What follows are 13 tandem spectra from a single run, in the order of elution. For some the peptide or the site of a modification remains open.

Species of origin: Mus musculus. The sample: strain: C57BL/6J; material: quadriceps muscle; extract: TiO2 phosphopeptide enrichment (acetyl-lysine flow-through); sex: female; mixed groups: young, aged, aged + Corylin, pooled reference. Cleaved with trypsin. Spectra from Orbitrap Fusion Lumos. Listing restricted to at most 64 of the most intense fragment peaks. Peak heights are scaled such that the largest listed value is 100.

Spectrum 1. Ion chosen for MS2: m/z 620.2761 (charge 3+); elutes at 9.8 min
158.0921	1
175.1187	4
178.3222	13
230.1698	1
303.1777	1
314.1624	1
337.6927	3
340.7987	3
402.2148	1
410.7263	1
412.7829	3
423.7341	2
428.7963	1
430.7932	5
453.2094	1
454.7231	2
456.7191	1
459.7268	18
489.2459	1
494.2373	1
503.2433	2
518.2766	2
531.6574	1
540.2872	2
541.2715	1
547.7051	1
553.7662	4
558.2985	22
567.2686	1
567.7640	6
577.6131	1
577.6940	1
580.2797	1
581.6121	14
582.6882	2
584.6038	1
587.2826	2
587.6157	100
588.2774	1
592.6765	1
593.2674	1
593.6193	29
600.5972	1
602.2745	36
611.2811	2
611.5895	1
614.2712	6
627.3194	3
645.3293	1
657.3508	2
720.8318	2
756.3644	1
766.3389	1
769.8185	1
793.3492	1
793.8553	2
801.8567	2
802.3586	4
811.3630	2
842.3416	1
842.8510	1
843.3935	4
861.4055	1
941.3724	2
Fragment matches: 175.1187 [y1] | 303.1777 [y2] | 558.2985 [y5] | 941.3724 [y8] | 518.2766 [b4] | 337.6927 [b5++] | 402.2148 [b6++] | 459.7268 [b7++] | 503.2433 [b8++] | 567.7640 [b9++] | 842.8510 [b14++] | 158.0921 [y1-NH3] | 540.2872 [y5-H2O] | 541.2715 [y5-NH3] | 627.3194 [y6-H3PO4] | 314.1624 [y6-H3PO4++] | 756.3644 [y7-H3PO4] | 843.3935 [y8-H3PO4] | 657.3508 [b5-NH3] | 494.2373 [b8-H2O++] | 602.2745 [b10-H3PO4++] | 769.8185 [b13-H2O++] | 587.6157 [precursor-H3PO4+++] | 614.2712 [precursor-H2O+++] | 230.1698 [whole tag]
Likeliest peptide: (+229.16)-SSGGREDSES(+79.97)PGTQR, secure, 99%

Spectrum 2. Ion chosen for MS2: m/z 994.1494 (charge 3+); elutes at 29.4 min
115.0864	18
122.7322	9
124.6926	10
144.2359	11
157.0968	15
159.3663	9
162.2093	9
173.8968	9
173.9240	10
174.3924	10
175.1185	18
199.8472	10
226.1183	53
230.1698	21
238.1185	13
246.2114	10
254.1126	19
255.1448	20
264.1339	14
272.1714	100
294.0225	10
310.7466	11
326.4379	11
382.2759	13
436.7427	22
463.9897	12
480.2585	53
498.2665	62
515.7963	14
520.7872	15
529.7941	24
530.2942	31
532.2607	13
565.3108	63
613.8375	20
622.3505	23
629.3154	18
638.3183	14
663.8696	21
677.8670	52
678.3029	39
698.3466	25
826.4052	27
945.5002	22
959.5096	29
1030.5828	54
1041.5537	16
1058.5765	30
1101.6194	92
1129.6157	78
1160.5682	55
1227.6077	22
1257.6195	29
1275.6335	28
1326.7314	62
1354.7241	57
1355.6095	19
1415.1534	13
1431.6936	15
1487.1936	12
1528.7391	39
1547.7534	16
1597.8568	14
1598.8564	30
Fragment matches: 175.1185 [y1] | 272.1714 [y2] | 498.2665 [y4] | 698.3466 [y6] | 826.4052 [y7] | 1355.6095 [y12] | 678.3029 [y12++] | 436.7427 [b7++] | 959.5096 [b8] | 480.2585 [b8++] | 1058.5765 [b9] | 529.7941 [b9++] | 1129.6157 [b10] | 565.3108 [b10++] | 613.8375 [b11++] | 1354.7241 [b12] | 677.8670 [b12++] | 255.1448 [y2-NH3] | 532.2607 [y10-H3PO4++] | 1160.5682 [y11-H3PO4] | 1257.6195 [y12-H3PO4] | 629.3154 [y12-H3PO4++] | 1431.6936 [y14-H3PO4] | 1528.7391 [y15-H3PO4] | 1041.5537 [b9-NH3] | 520.7872 [b9-H2O++] | 1030.5828 [a9] | 1101.6194 [a10] | 1326.7314 [a12] | 226.1183 [internal PQ] | 230.1698 [whole tag] | 530.2942 [b9++ isotope]
Likeliest peptide: (+229.16)-RSPASSGSVAPQPSSPPS(+79.97)PAQAEPEPR, probable, 85%; (+229.16)-RSPASSGSVAPQPSS(+79.97)PPSPAQAEPEPR, outside chance, 10%

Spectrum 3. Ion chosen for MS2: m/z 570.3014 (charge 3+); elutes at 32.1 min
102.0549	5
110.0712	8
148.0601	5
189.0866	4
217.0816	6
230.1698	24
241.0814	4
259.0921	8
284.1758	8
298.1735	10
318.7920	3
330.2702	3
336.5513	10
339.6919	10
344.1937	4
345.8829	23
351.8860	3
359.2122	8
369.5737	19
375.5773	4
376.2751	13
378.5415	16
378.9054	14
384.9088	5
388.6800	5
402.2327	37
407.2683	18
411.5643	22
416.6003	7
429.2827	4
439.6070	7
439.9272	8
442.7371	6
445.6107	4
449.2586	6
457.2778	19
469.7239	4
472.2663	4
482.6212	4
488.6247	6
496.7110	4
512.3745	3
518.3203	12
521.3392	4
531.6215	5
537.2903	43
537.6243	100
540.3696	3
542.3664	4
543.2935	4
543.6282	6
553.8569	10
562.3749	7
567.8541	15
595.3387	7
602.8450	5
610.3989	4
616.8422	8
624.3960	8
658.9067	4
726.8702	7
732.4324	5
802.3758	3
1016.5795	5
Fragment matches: 148.0601 [y1] | 359.2122 [b1] | 595.3387 [b3] | 298.1735 [b3++] | 388.6800 [b4++] | 616.8422 [b6++] | 259.0921 [y2-H2O] | 1016.5795 [y7-H3PO4] | 339.6919 [b4-H3PO4++] | 518.3203 [b5-H3PO4++] | 567.8541 [b6-H3PO4++] | 624.3960 [b7-H3PO4++] | 732.4324 [b9-H3PO4++] | 102.0549 [immonium E] | 110.0712 [immonium H] | 230.1698 [whole tag]
Likeliest peptide: (+229.16)-EVHT(+79.97)K(+229.16)VISEE, secure, 99%

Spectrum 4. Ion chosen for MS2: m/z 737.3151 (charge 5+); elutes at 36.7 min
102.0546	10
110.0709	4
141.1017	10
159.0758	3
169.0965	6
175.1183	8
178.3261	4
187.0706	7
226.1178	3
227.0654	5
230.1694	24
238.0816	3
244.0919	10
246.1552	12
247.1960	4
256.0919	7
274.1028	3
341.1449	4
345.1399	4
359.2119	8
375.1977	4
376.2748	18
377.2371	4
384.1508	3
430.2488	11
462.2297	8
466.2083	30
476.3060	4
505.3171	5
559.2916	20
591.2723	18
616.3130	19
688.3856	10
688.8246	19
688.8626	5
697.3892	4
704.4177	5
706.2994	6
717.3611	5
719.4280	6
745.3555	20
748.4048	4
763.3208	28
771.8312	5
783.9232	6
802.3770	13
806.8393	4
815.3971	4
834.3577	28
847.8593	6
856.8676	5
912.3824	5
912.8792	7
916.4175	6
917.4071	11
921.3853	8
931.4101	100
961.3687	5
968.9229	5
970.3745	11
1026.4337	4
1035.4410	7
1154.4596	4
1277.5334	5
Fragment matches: 175.1183 [y1] | 246.1552 [y2] | 375.1977 [y3] | 462.2297 [y4] | 591.2723 [y5] | 706.2994 [y6] | 763.3208 [y7] | 834.3577 [y8] | 931.4101 [y9] | 466.2083 [y9++] | 359.2119 [b1] | 430.2488 [b2] | 559.2916 [b3] | 616.3130 [b4] | 745.3555 [b5] | 802.3770 [b6] | 916.4175 [b7] | 345.1399 [y6-NH3++] | 961.3687 [b16-NH3++] | 1154.4596 [b20-NH3++] | 717.3611 [a5] | 921.3853 [precursor++++] | 141.1017 [internal PA-CO] | 159.0758 [internal TG] | 169.0965 [internal PA] | 187.0706 [internal EG] | 226.1178 [internal PAG] | 244.0919 [internal QD] | 256.0919 [internal DGT-H2O] | 274.1028 [internal DGT] | 341.1449 [internal PAGD] | 102.0546 [immonium E] | 110.0709 [immonium H] | 230.1694 [whole tag]
Likeliest peptide: (+229.16)-EAEGEGNTGSDHQS(+79.97)TELDGTQDAIPAGDESEAR, outside chance, 25%; (+229.16)-EAEGEGNT(+79.97)GSDHQSTELDGTQDAIPAGDESEAR, outside chance, 25%; (+229.16)-EAEGEGNTGS(+79.97)DHQSTELDGTQDAIPAGDESEAR, outside chance, 20%; (+229.16)-EAEGEGNTGSDHQSTELDGT(+79.97)QDAIPAGDESEAR, outside chance, 15%; another sequence or form, outside chance, 15%

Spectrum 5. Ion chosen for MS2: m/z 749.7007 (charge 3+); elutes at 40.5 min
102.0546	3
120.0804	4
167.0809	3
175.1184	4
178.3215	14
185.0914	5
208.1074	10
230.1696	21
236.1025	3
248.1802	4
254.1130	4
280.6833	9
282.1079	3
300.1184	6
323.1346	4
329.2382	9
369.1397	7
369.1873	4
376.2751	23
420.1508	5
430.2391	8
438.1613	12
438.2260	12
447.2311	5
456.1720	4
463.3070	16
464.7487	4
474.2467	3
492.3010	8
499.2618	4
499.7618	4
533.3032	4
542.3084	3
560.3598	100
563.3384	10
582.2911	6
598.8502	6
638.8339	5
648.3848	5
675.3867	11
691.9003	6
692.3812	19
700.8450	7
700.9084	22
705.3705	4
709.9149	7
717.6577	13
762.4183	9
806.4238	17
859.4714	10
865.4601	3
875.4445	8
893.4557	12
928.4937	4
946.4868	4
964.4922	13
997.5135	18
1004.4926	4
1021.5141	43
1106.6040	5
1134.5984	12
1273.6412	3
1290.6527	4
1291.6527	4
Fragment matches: 376.2751 [y1] | 463.3070 [y2] | 560.3598 [y3] | 280.6833 [y3++] | 675.3867 [y4] | 762.4183 [y5] | 859.4714 [y6] | 430.2391 [y6++] | 329.2382 [b1] | 492.3010 [b2] | 563.3384 [b3] | 692.3812 [b4] | 806.4238 [b5] | 893.4557 [b6] | 964.4922 [b7] | 1021.5141 [b8] | 1134.5984 [b9] | 928.4937 [y7-H3PO4] | 464.7487 [y7-H3PO4++] | 875.4445 [b6-H2O] | 946.4868 [b7-H2O] | 1004.4926 [b8-NH3] | 1290.6527 [b11-H3PO4] | 865.4601 [a6] | 1106.6040 [a9] | 167.0809 [internal PS-H2O] | 185.0914 [internal PS] | 282.1079 [internal PSD-H2O] | 300.1184 [internal PSD] | 102.0546 [immonium E] | 230.1696 [whole tag] | 1291.6527 [b11-H3PO4 isotope]
Likeliest peptide: (+229.16)-VYAENSAGLSS(+79.97)PSDPSK(+229.16), secure, 98%

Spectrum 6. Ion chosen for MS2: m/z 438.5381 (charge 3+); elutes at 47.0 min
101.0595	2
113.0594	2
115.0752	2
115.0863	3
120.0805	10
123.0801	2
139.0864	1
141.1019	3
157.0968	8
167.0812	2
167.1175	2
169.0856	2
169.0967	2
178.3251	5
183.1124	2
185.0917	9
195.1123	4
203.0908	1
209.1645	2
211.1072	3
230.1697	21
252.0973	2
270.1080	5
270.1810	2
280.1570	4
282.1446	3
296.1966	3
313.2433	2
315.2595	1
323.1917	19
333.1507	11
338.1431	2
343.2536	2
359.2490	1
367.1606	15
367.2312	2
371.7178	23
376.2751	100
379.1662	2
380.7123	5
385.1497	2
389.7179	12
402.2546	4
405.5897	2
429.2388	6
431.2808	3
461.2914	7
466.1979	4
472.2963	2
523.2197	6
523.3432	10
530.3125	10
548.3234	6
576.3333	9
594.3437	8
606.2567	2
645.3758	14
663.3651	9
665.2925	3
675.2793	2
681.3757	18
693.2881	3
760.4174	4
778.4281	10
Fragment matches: 376.2751 [y1] | 523.3432 [y2] | 379.1662 [b1] | 466.1979 [b2] | 523.2197 [b3] | 359.2490 [y1-NH3] | 606.2567 [b4-H2O] | 693.2881 [b5-H3PO4] | 120.0805 [immonium F] | 230.1697 [whole tag]
Likeliest peptide: (+229.16)-C(+45.99)SGTS(+79.97)FK(+229.16), uncertain, 50%; (+229.16)-C(+45.99)SGT(+79.97)SFK(+229.16), uncertain, 45%

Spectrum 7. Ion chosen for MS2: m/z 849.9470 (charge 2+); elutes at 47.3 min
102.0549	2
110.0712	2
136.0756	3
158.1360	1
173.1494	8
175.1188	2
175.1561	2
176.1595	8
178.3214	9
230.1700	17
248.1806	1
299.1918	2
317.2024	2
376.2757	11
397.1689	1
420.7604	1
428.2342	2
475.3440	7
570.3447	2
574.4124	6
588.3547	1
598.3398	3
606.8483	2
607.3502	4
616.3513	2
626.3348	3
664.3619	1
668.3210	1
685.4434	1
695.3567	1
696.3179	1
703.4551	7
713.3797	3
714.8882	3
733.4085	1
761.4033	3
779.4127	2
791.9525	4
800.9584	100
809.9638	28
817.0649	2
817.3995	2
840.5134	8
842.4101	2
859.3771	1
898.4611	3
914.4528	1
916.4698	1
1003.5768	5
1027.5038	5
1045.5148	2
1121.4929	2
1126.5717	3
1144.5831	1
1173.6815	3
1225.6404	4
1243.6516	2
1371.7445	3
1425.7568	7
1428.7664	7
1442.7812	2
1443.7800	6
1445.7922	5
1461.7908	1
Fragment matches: 376.2757 [y1] | 475.3440 [y2] | 574.4124 [y3] | 703.4551 [y4] | 840.5134 [y5] | 420.7604 [y5++] | 1003.5768 [y6] | 1173.6815 [y8] | 397.1689 [b1] | 696.3179 [b4] | 859.3771 [b5] | 685.4434 [y4-H2O] | 428.2342 [b2-H3PO4] | 598.3398 [b4-H3PO4] | 761.4033 [b5-H3PO4] | 898.4611 [b6-H3PO4] | 1027.5038 [b7-H3PO4] | 1126.5717 [b8-H3PO4] | 1225.6404 [b9-H3PO4] | 668.3210 [a4] | 800.9584 [precursor-H3PO4++] | 102.0549 [immonium E] | 110.0712 [immonium H] | 136.0756 [immonium Y] | 230.1700 [whole tag]
Likeliest peptide: (+229.16)-S(+79.97)EGLYHEVVK(+229.16), secure, 99%

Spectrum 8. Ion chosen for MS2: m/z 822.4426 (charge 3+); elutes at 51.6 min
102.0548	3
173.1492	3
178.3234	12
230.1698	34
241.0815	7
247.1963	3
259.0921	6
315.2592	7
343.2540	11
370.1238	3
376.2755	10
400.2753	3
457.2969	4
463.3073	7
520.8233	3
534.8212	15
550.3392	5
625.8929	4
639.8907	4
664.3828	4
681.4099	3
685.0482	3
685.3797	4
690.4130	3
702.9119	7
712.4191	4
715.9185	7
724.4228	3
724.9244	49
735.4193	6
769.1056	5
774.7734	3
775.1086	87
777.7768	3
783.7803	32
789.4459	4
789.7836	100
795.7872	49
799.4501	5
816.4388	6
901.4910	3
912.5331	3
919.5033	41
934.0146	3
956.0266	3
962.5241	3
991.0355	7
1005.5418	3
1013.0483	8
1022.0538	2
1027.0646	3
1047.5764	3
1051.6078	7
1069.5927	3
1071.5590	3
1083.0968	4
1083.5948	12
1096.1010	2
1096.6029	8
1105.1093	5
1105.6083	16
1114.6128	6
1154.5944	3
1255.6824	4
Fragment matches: 376.2755 [y1] | 463.3073 [y2] | 550.3392 [y3] | 664.3828 [y4] | 735.4193 [y5] | 919.5033 [y7] | 343.2540 [b1] | 400.2753 [b2] | 457.2969 [b3] | 712.4191 [b6] | 799.4501 [b7] | 912.5331 [b8] | 534.8212 [b9++] | 639.8907 [b11++] | 690.4130 [b12++] | 956.0266 [y17-H3PO4++] | 1013.0483 [y19-H3PO4++] | 1051.6078 [b9-NH3] | 681.4099 [b12-H2O++] | 724.9244 [b13-H3PO4++] | 315.2592 [a1] | 789.7836 [precursor-H3PO4+++] | 816.4388 [precursor-H2O+++] | 230.1698 [whole tag]
Likeliest peptide: (+229.16)-LGGPSASLRPLTS(+79.97)PSANSSK(+229.16), probable, 95%

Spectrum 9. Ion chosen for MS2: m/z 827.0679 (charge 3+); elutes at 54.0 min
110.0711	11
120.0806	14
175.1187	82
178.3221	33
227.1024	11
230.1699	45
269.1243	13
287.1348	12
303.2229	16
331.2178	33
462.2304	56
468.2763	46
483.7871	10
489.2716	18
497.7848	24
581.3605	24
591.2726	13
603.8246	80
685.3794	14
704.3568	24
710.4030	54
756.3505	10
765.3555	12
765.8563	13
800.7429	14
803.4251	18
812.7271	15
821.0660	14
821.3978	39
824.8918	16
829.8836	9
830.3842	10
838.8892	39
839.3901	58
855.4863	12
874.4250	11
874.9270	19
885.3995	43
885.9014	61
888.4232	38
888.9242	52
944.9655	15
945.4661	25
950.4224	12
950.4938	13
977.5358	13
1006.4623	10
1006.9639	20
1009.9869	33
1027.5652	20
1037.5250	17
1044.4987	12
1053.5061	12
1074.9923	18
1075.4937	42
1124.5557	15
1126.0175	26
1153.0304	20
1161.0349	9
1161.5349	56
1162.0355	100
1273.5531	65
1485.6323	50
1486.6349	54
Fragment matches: 175.1187 [y1] | 462.2304 [y4] | 591.2726 [y5] | 704.3568 [y6] | 803.4251 [y7] | 950.4938 [y8] | 1037.5250 [y9] | 1124.5557 [y10] | 1273.5531 [y11] | 1485.6323 [y13] | 885.3995 [y15++] | 1006.4623 [y17++] | 1074.9923 [y18++] | 331.2178 [b1] | 468.2763 [b2] | 581.3605 [b3] | 710.4030 [b4] | 497.7848 [b6++] | 603.8246 [b8++] | 765.3555 [b11++] | 838.8892 [b12++] | 888.4232 [b13++] | 944.9655 [b14++] | 287.1348 [y2-NH3] | 977.5358 [b6-NH3] | 489.2716 [b6-NH3++] | 756.3505 [b11-H2O++] | 829.8836 [b12-H2O++] | 1044.4987 [b16-NH3++] | 303.2229 [a1] | 821.0660 [precursor-H2O+++] | 821.3978 [precursor-NH3+++] | 110.0711 [immonium H] | 120.0806 [immonium F] | 230.1699 [whole tag] | 765.8563 [b11++ isotope] | 830.3842 [b12-H2O++ isotope] | 839.3901 [b12++ isotope] | 885.9014 [y15++ isotope] | 888.9242 [b13++ isotope] | 945.4661 [b14++ isotope] | 1006.9639 [y17++ isotope] | 1075.4937 [y18++ isotope] | 1486.6349 [y13 isotope]
Likeliest peptide: (+229.16)-THIEQRPDC(+45.99)SSFVIESAER, secure, 99%

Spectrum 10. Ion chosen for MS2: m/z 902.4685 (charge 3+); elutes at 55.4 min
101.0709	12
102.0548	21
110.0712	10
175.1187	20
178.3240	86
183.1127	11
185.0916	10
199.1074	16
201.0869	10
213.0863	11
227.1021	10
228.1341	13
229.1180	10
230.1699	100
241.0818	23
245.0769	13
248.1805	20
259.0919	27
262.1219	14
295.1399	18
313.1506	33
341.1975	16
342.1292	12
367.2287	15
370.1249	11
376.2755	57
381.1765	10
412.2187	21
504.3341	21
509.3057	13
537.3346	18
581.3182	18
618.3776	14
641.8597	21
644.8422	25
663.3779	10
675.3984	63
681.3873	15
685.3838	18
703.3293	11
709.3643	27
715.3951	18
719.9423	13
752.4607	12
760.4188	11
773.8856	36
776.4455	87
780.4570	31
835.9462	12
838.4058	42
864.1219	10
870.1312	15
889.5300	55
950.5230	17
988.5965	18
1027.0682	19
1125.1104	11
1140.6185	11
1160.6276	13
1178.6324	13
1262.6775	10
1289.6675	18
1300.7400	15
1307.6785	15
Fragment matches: 376.2755 [y1] | 504.3341 [y2] | 618.3776 [y3] | 675.3984 [y4] | 776.4455 [y5] | 889.5300 [y6] | 988.5965 [y7] | 1300.7400 [y10] | 715.3951 [y11++] | 367.2287 [b1] | 537.3346 [b3] | 681.3873 [b5] | 341.1975 [b5++] | 780.4570 [b6] | 703.3293 [b11++] | 663.3779 [b5-H2O] | 950.5230 [b8-H3PO4] | 1178.6324 [b10-H3PO4] | 1307.6785 [b11-H3PO4] | 752.4607 [a6] | 228.1341 [internal GIG] | 295.1399 [internal PSQ-H2O] | 313.1506 [internal PSQ] | 342.1292 [internal DEP] | 412.2187 [internal PSQV] | 101.0709 [immonium Q] | 102.0548 [immonium E] | 110.0712 [immonium H] | 230.1699 [whole tag]
Likeliest peptide: (+229.16)-HGIGSVTS(+79.97)IDEPSQVITGNQK(+229.16), uncertain, 60%; (+229.16)-HGIGSVT(+79.97)SIDEPSQVITGNQK(+229.16), uncertain, 40%

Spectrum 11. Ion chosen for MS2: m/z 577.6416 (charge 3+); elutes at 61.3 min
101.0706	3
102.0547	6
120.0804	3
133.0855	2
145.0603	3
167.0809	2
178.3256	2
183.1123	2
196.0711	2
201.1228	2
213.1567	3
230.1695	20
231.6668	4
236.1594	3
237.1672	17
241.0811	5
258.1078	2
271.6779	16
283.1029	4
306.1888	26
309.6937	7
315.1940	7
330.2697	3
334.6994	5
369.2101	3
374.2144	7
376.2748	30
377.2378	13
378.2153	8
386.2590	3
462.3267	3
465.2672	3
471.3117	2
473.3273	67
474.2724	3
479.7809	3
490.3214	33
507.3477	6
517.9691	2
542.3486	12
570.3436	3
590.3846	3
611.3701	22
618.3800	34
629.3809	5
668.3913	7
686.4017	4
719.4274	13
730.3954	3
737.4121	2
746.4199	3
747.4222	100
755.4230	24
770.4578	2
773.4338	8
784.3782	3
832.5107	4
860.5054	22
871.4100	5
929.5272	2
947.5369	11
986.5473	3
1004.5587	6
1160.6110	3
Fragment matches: 376.2748 [y1] | 473.3273 [y2] | 237.1672 [y2++] | 784.3782 [y5] | 871.4100 [y6] | 377.2378 [b1] | 490.3214 [b2] | 618.3800 [b3] | 747.4222 [b4] | 860.5054 [b5] | 947.5369 [b6] | 1004.5587 [b7] | 542.3486 [y3-H3PO4] | 271.6779 [y3-H3PO4++] | 629.3809 [y4-H3PO4] | 315.1940 [y4-H3PO4++] | 686.4017 [y5-H3PO4] | 773.4338 [y6-H3PO4] | 730.3954 [b4-NH3] | 929.5272 [b6-H2O] | 986.5473 [b7-H2O] | 1160.6110 [b9-H3PO4] | 462.3267 [a2] | 590.3846 [a3] | 719.4274 [a4] | 832.5107 [a5] | 145.0603 [internal SG] | 183.1123 [internal LS-H2O] | 201.1228 [internal LS] | 258.1078 [internal QE] | 101.0706 [immonium Q] | 102.0547 [immonium E] | 120.0804 [immonium F] | 230.1695 [whole tag]
Likeliest peptide: (+229.16)-FIQELSGSS(+79.97)PK(+229.16), secure, 99%

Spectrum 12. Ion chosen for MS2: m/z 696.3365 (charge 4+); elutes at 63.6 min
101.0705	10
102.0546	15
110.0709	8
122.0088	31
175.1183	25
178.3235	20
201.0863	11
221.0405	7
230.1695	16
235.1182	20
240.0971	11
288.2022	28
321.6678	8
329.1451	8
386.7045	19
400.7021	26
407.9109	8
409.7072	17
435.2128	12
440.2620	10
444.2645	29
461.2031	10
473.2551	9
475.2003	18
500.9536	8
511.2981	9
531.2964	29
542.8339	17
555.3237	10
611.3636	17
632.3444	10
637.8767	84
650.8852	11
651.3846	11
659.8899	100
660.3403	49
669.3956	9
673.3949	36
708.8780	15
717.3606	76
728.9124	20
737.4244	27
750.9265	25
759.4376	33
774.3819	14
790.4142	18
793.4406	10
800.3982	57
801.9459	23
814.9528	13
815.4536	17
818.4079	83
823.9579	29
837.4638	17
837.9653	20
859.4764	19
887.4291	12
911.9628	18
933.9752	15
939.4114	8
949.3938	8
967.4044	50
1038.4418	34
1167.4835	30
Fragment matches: 175.1183 [y1] | 288.2022 [y2] | 708.8780 [y11++] | 444.2645 [b2] | 531.2964 [b3] | 660.3403 [b4] | 717.3606 [b5] | 818.4079 [b6] | 967.4044 [b7] | 1038.4418 [b8] | 1167.4835 [b9] | 555.3237 [y5-H3PO4] | 542.8339 [y9-H3PO4++] | 611.3636 [y10-H3PO4++] | 659.8899 [y11-H3PO4++] | 759.4376 [y13-H3PO4++] | 823.9579 [y14-H3PO4++] | 859.4764 [y15-H3PO4++] | 933.9752 [y16-H3PO4++] | 800.3982 [b6-H2O] | 949.3938 [b7-H2O] | 632.3444 [a4] | 790.4142 [a6] | 939.4114 [a7] | 201.0863 [internal AE] | 221.0405 [internal C(+45.99)A] | 235.1182 [internal PH] | 329.1451 [internal AEQ] | 511.2981 [internal HFLL] | 101.0705 [immonium Q] | 102.0546 [immonium E] | 110.0709 [immonium H] | 230.1695 [whole tag]
Likeliest peptide: (+229.16)-VDSEGTC(+45.99)AEQAPHFLLRPTS(+79.97)IR, favoured, 75%; (+229.16)-VDSEGTC(+45.99)AEQAPHFLLRPT(+79.97)SIR, outside chance, 25%

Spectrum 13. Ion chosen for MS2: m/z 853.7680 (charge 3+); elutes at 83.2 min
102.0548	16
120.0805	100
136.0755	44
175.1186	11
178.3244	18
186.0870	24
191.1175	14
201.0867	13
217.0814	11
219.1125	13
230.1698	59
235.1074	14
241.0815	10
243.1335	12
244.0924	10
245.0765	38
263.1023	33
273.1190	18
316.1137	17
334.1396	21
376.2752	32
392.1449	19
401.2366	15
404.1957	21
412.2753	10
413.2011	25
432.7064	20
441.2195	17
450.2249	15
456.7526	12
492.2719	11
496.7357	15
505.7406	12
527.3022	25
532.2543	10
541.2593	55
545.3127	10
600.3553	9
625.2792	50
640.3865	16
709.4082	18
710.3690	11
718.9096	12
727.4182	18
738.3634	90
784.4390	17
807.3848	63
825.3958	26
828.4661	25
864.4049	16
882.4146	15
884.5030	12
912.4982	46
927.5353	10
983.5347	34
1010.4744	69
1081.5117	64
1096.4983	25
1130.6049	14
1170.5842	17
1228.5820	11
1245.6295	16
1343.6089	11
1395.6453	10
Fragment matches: 175.1186 [y1] | 600.3553 [b4] | 828.4661 [b6] | 927.5353 [b7] | 120.0805 [immonium F] | 230.1698 [whole tag]
Likeliest peptide: (+229.16)-DAAIIDVT(+79.97)SSFTSLVLDNVNR, outside chance, 35%; (+229.16)-DAAIIDVTS(+79.97)SFTSLVLDNVNR, outside chance, 30%; (+229.16)-DAAIIDVTSS(+79.97)FTSLVLDNVNR, outside chance, 20%; another sequence or form, outside chance, 15%